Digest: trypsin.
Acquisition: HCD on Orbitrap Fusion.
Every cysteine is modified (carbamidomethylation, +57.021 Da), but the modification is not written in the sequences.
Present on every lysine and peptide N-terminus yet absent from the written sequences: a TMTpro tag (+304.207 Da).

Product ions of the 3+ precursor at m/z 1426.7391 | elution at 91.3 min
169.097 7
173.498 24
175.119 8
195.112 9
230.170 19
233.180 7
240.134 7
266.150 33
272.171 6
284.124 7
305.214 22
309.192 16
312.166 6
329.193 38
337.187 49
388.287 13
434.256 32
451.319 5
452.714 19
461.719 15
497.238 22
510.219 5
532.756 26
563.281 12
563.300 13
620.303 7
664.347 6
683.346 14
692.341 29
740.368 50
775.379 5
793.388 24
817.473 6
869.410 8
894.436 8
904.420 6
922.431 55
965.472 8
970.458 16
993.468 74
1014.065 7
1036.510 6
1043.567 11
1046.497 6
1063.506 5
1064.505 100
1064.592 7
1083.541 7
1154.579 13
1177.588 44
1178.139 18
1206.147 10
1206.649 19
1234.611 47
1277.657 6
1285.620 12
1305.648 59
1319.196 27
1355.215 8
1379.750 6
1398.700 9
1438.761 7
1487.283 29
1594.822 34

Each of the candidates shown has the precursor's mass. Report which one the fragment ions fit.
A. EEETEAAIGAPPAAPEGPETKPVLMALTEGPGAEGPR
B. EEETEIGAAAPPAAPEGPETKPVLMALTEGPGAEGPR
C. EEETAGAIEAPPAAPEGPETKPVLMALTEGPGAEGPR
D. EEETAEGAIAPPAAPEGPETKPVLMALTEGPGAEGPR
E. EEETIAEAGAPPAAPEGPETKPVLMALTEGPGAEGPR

The answer is A. b and y ions that find a matching peak: 28 for A, 25 for B, 24 for C, 25 for D and 25 for E.

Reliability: 99%
Peaks accounted for:
m/z 169.097: int(AP)
m/z 175.119: y1
m/z 195.112: int(PP)
m/z 240.134: int(PAA)
m/z 266.150: int(APP)
m/z 272.171: y2
m/z 284.124: int(PEG)
m/z 305.214: intact tag
m/z 312.166: y3-17
m/z 329.193: y3
m/z 337.187: int(APPA)
m/z 434.256: b1
m/z 510.219: int(PEGPE)
m/z 563.281: int(PPAAPE)
m/z 563.300: b2
m/z 664.347: a3
m/z 683.346: y7
m/z 692.341: b3
m/z 740.368: y8
m/z 775.379: b4-18
m/z 793.388: b4
m/z 869.410: y9
m/z 894.436: a5
m/z 904.420: b5-18
m/z 922.431: b5
m/z 965.472: a6
m/z 970.458: y10
m/z 993.468: b6
m/z 1014.065: y17^2
m/z 1036.510: a7
m/z 1046.497: b7-18
m/z 1064.505: b7
m/z 1064.592: y18^2
m/z 1083.541: y11
m/z 1154.579: y12
m/z 1177.588: b8
m/z 1206.147: y21^2
m/z 1206.649: y21^2 13C
m/z 1234.611: b9
m/z 1277.657: a10
m/z 1285.620: y13
m/z 1305.648: b10
m/z 1319.196: y23^2
m/z 1398.700: y14
m/z 1438.761: y26^2
m/z 1487.283: y27^2
m/z 1594.822: y16